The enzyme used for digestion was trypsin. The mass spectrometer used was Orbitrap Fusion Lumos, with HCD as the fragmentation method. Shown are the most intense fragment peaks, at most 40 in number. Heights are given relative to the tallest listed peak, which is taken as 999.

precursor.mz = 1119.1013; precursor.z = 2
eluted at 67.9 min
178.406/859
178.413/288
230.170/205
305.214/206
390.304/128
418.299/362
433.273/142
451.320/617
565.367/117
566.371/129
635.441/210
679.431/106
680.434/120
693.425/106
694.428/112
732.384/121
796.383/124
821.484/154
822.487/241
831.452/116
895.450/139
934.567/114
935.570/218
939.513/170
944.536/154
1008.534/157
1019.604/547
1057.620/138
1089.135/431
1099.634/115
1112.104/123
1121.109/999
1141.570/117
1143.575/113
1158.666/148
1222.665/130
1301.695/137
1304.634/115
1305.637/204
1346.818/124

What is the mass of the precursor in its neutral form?
Result 2236.188 Da; calc: (m/z − 1.00728) × 2.

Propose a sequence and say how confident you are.
[+304.2071]-LFQQIYSDGSDEVK[+304.2071] - 99%

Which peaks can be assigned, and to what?
| m/z | ion |
|---|---|
| 305.214 | tag ion |
| 390.304 | a1 |
| 418.299 | b1 |
| 451.320 | y1 |
| 565.367 | b2 |
| 679.431 | y3 |
| 693.425 | b3 |
| 821.484 | b4 |
| 934.567 | b5 |

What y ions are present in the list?
y1 and y3.

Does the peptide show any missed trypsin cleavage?
Zero missed sites.

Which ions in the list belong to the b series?
b1, b2, b3, b4 and b5.